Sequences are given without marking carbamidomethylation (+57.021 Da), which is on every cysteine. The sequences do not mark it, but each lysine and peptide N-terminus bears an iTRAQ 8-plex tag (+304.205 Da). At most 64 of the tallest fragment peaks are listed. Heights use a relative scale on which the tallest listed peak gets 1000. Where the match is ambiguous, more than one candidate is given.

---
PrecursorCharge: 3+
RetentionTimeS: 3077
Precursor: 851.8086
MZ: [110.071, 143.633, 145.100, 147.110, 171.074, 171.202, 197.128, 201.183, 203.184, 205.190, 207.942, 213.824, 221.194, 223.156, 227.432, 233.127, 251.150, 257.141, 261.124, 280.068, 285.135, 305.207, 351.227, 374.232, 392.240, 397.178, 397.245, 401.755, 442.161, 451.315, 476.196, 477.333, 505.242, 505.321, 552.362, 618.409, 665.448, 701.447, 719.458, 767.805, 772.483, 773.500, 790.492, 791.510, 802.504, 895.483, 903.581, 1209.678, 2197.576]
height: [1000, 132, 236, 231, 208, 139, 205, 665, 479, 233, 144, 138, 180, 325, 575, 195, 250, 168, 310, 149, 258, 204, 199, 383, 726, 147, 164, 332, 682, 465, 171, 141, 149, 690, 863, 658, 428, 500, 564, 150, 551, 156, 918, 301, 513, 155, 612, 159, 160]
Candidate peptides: {"SILTAIPNDDPYFHITK": "99%"}
Bonds covered: 11 of 16; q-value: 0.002; Neutral mass: 2552.404 Da; Order taken from the database: P7-D10, P11-F13
Interpreted peaks: 110.071: Imm-H, 233.127: int. PY-CO, 251.150: int. HI, 261.124: int. PY, 285.135: int. FH, 392.240: b1, 401.755: y4++, 451.315: y1, 477.333: a2, 505.321: b2, 552.362: y2, 618.409: b3, 665.448: y3, 701.447: b4-H2O, 719.458: b4, 772.483: b5-H2O, 790.492: b5, 802.504: y4, 903.581: b6, 1209.678: y7

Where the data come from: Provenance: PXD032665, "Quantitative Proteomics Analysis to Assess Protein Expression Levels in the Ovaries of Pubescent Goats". The origin of the sample is Capra hircus. Sample conditions: strain: Anhui white goat; material: ovary; itraq mix: prepubertal and pubertal ovaries. Protease: trypsin. Tandem mass spectra were obtained on Q Exactive HF.